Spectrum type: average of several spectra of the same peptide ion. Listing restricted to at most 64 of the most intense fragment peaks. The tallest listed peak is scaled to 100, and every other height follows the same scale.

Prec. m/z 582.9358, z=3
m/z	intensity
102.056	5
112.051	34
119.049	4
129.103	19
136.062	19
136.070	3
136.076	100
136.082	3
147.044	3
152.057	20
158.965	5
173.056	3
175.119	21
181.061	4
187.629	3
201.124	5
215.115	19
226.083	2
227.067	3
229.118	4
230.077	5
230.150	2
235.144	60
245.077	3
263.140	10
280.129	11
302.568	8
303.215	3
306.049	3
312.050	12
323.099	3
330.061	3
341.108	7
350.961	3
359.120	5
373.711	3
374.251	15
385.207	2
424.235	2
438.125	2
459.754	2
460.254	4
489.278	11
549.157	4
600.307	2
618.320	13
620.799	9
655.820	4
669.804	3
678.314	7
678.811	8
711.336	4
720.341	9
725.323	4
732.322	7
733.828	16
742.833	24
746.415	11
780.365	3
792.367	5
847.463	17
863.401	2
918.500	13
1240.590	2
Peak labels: 175.119 (y(1) +R), 303.215 (y(2) +K), 374.251 (y(3) +A), 187.629 (y(3)++), 489.278 (y(4) +D), 618.320 (y(5) +E), 746.415 (y(6) +K), 373.711 (y(6)++), 847.463 (y(7) +T), 424.235 (y(7)++), 918.500 (y(8) +A), 459.754 (y(8)++), 1240.590 (y(10) +NY[Nitro]), 620.799 (y(10)++), 678.314 (y(11)++ +D), 742.833 (y(12)++ +E), 792.367 (y(13)++ +V), 263.140 (b(2) +YV), 600.307 (y(5)-H2O), 669.804 (y(11)-NH3++), 733.828 (y(12)-H2O++), 235.144 (a(2)), 201.124 (int. VE-CO), 227.067 (int. ED-H2O), 229.118 (int. VE), 230.077 (int. DN), 230.150 (int. TK), 245.077 (int. ED), 323.099 (int. NY[Nitro]), 341.108 (int. EDN-H2O), 359.120 (int. EDN), 438.125 (int. DNY[Nitro]), 102.056 (immonium E), 136.076 (immonium Y), 678.811 (y(11)++ M+1)
Matches:
1) YVEDNY[Nitro]ATKEDAKR	0.99
Molecular formula: C73H111N21O29 | Monoisotopic mass: 1745.7857 Da | Backbone bonds with an ion: 12 of 13 | Protein: Acetate kinase (ackA, P0A6A3) | Species: Escherichia coli

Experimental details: The biological material was derived from Escherichia coli. Fragmentation method: HCD.